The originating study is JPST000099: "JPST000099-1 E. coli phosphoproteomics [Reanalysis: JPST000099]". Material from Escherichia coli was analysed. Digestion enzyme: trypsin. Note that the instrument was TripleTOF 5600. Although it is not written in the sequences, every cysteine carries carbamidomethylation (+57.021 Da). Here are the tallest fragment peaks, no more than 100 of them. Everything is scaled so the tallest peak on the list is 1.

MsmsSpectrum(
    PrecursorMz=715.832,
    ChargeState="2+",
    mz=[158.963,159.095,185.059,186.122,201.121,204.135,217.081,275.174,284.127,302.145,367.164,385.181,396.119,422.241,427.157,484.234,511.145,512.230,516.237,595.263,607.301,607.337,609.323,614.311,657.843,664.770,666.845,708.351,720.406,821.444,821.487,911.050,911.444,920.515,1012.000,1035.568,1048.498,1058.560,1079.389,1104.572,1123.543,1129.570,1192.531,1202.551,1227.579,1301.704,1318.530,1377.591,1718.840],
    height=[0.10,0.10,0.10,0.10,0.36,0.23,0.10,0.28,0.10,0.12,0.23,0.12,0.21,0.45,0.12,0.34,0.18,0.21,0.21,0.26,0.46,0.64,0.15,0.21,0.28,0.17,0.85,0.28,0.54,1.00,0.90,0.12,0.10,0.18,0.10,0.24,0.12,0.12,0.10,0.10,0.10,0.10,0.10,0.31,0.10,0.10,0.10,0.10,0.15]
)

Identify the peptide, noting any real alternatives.
DLS[Phospho]DVTLGQFAGK
Certainty: very strong, 99%

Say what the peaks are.
186.122 is y2-H2O, 201.121 is a2, 204.135 is y2, 275.174 is y3, 396.119 is b3, 422.241 is y4, 511.145 is b4, 512.230 is b5-H3PO4, 609.323 is y12-H3PO4²⁺, 666.845 is p-H3PO4²⁺, 720.406 is y7, 821.444 is y8, 911.444 is b9-H3PO4, 920.515 is y9, 1104.572 is y11-H3PO4, 1129.570 is b11-H3PO4, 1202.551 is y11